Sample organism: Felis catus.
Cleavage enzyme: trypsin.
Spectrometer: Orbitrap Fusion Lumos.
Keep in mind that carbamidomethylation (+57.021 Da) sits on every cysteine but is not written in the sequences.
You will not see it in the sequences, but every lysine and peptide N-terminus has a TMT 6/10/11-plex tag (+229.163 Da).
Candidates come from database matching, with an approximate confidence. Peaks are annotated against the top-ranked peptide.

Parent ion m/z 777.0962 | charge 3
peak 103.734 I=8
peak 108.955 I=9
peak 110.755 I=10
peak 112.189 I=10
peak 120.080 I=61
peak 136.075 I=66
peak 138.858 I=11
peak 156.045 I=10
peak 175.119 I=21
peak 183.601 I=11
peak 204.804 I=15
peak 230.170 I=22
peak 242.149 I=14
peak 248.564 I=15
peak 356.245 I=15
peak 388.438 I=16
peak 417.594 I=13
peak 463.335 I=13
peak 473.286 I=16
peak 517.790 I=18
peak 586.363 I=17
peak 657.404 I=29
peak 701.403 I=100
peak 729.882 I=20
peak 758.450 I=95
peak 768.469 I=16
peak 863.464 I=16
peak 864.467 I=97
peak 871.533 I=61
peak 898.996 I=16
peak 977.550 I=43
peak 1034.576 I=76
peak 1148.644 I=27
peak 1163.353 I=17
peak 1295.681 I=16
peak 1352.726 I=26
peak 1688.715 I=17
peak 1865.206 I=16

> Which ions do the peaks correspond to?
m/z 701.403: b5
m/z 864.467: b6
m/z 758.450: y7
m/z 1034.576: b8
m/z 136.075: immonium Y
m/z 120.080: immonium F
m/z 871.533: y8
m/z 977.550: b7
m/z 657.404: y6
m/z 1148.644: y10
m/z 1352.726: y12
m/z 230.170: intact tag
m/z 175.119: y1
m/z 586.363: y5
m/z 473.286: y4
m/z 1295.681: b10
m/z 242.149: IQ internal

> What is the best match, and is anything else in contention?
VDSGLYLGFNYLTAIQGLR (confident)

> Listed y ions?
y1, y4, y5, y6, y7, y8, y10 and y12.

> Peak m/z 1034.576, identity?
At m/z 1034.576: b8, corresponding to the first 8 residues (VDSGLYLG), charge 1+.